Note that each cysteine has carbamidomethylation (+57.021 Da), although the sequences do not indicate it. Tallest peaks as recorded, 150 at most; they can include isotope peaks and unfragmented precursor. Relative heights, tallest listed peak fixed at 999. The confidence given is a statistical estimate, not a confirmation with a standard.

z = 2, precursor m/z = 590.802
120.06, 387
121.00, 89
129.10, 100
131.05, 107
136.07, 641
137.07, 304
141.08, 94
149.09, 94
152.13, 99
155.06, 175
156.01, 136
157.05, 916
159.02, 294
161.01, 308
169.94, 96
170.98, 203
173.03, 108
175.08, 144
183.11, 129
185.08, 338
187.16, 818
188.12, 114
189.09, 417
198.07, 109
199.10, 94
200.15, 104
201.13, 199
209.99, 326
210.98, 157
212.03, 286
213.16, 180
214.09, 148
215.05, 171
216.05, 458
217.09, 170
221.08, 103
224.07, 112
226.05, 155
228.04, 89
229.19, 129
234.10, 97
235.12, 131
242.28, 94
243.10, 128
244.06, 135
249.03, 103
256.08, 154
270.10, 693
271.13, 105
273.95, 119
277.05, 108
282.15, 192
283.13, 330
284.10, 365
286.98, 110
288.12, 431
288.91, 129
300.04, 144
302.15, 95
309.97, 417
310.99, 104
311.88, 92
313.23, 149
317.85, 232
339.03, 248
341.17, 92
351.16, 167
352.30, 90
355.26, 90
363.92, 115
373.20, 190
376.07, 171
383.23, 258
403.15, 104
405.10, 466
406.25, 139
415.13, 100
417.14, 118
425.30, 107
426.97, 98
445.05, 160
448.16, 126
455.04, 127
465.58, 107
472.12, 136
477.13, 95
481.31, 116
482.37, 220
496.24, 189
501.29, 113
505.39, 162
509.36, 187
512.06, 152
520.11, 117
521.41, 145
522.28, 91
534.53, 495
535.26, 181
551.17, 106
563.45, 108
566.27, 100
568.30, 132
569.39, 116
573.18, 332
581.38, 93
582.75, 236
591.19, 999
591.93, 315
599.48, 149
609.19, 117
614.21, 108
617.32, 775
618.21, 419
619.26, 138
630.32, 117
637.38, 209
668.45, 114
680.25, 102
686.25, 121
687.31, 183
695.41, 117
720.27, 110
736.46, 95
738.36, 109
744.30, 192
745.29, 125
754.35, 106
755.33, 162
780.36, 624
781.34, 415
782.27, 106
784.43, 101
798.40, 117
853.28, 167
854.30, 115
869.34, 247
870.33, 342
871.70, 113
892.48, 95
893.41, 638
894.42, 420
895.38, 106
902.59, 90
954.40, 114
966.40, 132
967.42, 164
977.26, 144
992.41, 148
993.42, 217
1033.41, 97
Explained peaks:
- imm(Y), 136.07
- y1, 155.06
- a2, 161.01
- b2, 189.09
- b3-H2O, 270.10
- b3, 288.12
- a4, 373.20
- b4-H2O, 383.23
- y3, 405.10
- y3 13C, 406.25
- y5, 617.32
- y5 13C, 618.21
- y6, 780.36
- y7, 893.41
- y7 13C, 894.42
- y8, 992.41
Interpretation: TSVLYPDSYK[Label:13C(6)15N(2)]
Posterior probability: 99%
Modified residues: a heavy SILAC label on K10; Bonds covered: 6 of 9; Protein's organism: Saccharomyces cerevisiae

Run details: Organism(s): Saccharomyces cerevisiae. Sample details: material: chromatin fraction. Enzyme used for proteolysis: trypsin. Which instrument and fragmentation? Orbitrap Fusion and HCD. Low-resolution MS/MS; allow 0.5 m/z on fragment masses.